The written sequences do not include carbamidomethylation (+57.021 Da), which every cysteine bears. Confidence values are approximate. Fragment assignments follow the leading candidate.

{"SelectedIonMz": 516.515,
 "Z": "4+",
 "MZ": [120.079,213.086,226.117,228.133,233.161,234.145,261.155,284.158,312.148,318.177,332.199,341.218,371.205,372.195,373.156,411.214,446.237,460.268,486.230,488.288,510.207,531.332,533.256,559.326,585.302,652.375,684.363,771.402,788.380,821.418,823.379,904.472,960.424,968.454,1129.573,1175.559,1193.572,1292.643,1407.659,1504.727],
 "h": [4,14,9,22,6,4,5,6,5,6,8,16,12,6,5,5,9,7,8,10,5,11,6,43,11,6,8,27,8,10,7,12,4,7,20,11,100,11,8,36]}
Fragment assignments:
234.145,y2 +SK
371.205,y3 +H
486.230,y4 +D
585.302,y5 +V
684.363,y6 +V
821.418,y7 +H
411.214,y7(2+)
968.454,y8 +M[Oxidation]
1193.572,y10 +PQ
1292.643,y11 +V
1407.659,y12 +D
1504.727,y13 +P
788.380,y14(2+) +A
228.133,b2 +VQ
341.218,b3 +I
488.288,b4 +F
559.326,b5 +A
771.402,b7 +PD
1129.573,y10-64
1175.559,y10-18
531.332,a5
213.086,int. PD
226.117,int. PQ
332.199,int. IFA
373.156,int. PQM[Oxidation]
120.079,imm F
Candidate peptides:
1. VQIFAPDVPQM[Oxidation]HVVDHSK, probability 0.99
Modifications: oxidation on M11
Intensity explained: 83%
Observed mass: 2062.031 Da
Order taken from the database: V1-Q2, P9-Q10, S17-K18

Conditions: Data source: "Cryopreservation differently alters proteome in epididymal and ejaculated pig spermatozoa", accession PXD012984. The sample is from Sus scrofa domesticus. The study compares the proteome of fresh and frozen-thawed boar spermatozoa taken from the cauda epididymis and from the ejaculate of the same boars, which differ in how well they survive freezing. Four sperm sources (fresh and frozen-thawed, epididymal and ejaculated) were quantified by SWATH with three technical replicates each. Conditions of this sample: material: spermatozoa. Protease for the digest: trypsin. The data come from TripleTOF 5600.